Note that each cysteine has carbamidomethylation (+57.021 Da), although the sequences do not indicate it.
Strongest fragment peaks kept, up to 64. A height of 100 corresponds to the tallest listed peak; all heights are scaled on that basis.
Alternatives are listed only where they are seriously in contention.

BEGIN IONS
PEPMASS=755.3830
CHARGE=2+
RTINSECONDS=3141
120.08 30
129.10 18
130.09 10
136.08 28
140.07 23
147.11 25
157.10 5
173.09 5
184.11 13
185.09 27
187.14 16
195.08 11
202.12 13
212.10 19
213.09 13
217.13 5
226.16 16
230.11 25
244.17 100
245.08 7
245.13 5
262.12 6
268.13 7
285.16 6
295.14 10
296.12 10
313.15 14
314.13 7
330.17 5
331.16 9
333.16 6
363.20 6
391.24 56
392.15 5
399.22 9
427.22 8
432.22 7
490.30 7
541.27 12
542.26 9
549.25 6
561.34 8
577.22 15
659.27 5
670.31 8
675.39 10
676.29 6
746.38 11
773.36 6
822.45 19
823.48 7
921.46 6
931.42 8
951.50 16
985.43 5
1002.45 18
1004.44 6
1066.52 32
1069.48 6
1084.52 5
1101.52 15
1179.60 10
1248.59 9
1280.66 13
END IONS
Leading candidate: QTTLDEFNAVFPK, high, 99%
Mods: none
Mass error: +0.2 ppm
From protein: Farnesyl pyrophosphate synthase ERG20 (ERG20, V6RG22)
Taxon: Gibberella zeae
Neutral mass: 1508.751 Da
Order not shown by the fragments: Q1-T2
Peak labels: 120.08: imm. F | 129.10: y1-H2O | 130.09: y1-NH3 | 147.11: y1 | 202.12: a2 | 212.10: b2-H2O | 213.09: b2-NH3 | 217.13: FP-CO internal | 226.16: y2-H2O | 230.11: b2 | 244.17: y2 | 245.08: DE internal | 245.13: FP internal | 262.12: FN internal | 285.16: NAV internal | 313.15: b3-H2O | 330.17: TLD internal | 331.16: b3 | 333.16: FNA internal | 391.24: y3 | 392.15: DEF internal | 427.22: b4-NH3 | 432.22: FNAV internal | 490.30: y4 | 541.27: b5-H2O | 561.34: y5 | 670.31: b6-H2O | 675.39: y6 | 746.38: p-H2O++ | 822.45: y7 | 931.42: b8-H2O | 951.50: y8 | 1002.45: b9-H2O | 1066.52: y9 | 1101.52: b10-H2O | 1179.60: y10 | 1248.59: b11-H2O | 1280.66: y11

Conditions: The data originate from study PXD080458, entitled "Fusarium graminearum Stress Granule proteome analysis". Sample organism: Fusarium graminearum. Experimental condition: extract: stress granule-enriched fraction. Proteolysis: trypsin. Mass spectrometer: Q Exactive.